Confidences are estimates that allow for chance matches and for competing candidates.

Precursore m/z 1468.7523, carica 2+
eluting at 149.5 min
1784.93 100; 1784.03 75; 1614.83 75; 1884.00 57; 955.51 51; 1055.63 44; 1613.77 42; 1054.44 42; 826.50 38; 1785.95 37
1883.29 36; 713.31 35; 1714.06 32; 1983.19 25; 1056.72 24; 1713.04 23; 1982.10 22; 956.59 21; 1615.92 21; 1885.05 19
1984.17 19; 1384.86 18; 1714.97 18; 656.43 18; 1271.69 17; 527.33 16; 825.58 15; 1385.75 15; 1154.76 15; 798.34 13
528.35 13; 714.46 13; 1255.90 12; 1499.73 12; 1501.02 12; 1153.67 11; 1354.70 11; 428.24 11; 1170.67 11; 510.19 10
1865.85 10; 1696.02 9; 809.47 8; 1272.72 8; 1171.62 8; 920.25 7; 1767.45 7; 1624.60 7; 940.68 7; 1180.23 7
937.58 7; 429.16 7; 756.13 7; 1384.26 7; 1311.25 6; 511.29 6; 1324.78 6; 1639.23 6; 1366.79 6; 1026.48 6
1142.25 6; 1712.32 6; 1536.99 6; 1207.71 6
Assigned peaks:
m/z 1784.93: y16 iso1
m/z 1784.03: y16
m/z 955.51: b8
m/z 1055.63: y9
m/z 1613.77: y14
m/z 1054.44: b9
m/z 826.50: b7
m/z 1883.29: y17
m/z 713.31: b6
m/z 1983.19: y18 iso1
m/z 1056.72: y9 iso1
m/z 1713.04: y15
m/z 1982.10: y18
m/z 956.59: b8 iso1
m/z 1384.86: y12
m/z 656.43: b5
m/z 1271.69: y11
m/z 527.33: b4
m/z 825.58: y7
m/z 1385.75: y12 iso1
m/z 798.34: a7 or y14-18^2+
m/z 714.46: b6 iso1
m/z 1499.73: y13
m/z 1153.67: b10
m/z 428.24: b3
m/z 1170.67: y10
m/z 510.19: b4-17 or y4
m/z 1865.85: y17-17
m/z 1696.02: y15-17
m/z 809.47: b7-17
m/z 1272.72: y11 iso1
m/z 1171.62: y10 iso1
m/z 940.68: y8
m/z 937.58: b8-18
m/z 1366.79: y12-18
m/z 1026.48: a9
m/z 1207.71: b11-17
What it could be: {"[+57.0215]-IQEVEGLEVVAVNDLTDDDMLAHLLK": "likely"}
Precursor neutral mass: 2935.490 Da

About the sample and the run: The sample originates from Staphylococcus aureus subsp. aureus str. Newman. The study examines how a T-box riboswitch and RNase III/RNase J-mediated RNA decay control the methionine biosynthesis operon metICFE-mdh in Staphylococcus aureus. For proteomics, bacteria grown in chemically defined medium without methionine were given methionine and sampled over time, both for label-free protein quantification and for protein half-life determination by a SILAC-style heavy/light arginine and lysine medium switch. The sample: strain: Newman; material: cells; medium: chemically defined medium without methionine; treatment: methionine addition after methionine deprivation; dose: 10 mM methionine; time: 240 min after methionine addition; method: Orbitrap Elite, label-free. Proteins were subjected to digestion with trypsin. The peptide ions were fragmented by CID. Fragment tolerance: 0.5 m/z.